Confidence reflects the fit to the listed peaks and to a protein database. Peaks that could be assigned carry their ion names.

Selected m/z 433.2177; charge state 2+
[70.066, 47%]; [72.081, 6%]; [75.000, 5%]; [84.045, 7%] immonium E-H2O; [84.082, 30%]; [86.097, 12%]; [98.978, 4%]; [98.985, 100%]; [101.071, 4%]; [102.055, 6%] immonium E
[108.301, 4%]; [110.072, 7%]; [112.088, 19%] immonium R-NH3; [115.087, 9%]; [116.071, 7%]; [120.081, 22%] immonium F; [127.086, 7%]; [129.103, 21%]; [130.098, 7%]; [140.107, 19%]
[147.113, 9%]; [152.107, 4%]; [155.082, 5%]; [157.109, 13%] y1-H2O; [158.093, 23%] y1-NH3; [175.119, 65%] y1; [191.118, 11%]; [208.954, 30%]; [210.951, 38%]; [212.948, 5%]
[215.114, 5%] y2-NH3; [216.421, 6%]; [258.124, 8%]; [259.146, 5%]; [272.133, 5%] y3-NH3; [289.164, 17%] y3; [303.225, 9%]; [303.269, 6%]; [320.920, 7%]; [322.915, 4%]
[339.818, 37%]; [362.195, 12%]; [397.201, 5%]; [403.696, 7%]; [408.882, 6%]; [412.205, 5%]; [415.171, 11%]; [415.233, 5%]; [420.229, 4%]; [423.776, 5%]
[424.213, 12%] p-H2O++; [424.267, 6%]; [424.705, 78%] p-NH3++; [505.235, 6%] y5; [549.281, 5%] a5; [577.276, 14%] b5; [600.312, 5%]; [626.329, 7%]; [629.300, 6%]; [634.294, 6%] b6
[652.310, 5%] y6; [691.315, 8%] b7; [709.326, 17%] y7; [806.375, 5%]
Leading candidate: RGFSEGGR [near certain]
Monoisotopic mass: 864.4202 Da; Bonds covered: 6 of 7; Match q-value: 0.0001; Protein: Sarcoplasmic/endoplasmic reticulum calcium ATPase regulator ARLN (ARLN, Q8WVX3); Taxon: Homo sapiens; Neutral mass: 864.421 Da

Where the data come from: Sample from Homo sapiens. The digesting enzyme was trypsin. Fragmentation: HCD; instrument: Q Exactive HF.